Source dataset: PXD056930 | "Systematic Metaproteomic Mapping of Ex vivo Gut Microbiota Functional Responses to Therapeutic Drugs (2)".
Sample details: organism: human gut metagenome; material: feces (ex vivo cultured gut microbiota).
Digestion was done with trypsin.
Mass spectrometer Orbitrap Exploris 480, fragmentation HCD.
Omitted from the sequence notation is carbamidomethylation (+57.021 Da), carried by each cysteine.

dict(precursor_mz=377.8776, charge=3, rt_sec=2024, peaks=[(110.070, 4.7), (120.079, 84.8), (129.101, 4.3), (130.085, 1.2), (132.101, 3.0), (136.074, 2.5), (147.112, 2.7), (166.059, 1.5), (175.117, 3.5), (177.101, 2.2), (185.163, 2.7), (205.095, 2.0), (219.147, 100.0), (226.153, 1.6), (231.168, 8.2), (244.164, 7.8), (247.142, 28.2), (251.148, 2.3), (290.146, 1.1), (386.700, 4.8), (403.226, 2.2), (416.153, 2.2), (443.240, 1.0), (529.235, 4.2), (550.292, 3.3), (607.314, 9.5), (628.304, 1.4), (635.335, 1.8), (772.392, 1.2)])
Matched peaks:
y1	147.112
y2	244.164
y5	635.335
y6	772.392
y6++	386.700
y7++	443.240
b2	247.142
y1-H2O	129.101
y1-NH3	130.085
y2-H2O	226.153
a2	219.147
IH internal	251.148
HYD internal	416.153
IHYD internal	529.235
imm. H	110.070
imm. F	120.079
imm. Y	136.074
Possible sequences:
* FVIHYDIPK 99%
Modified residues: none
Mass error: -1.3 ppm
Explained intensity: 86%
Backbone bonds with an ion: 5 of 8
Neutral mass: 1130.611 Da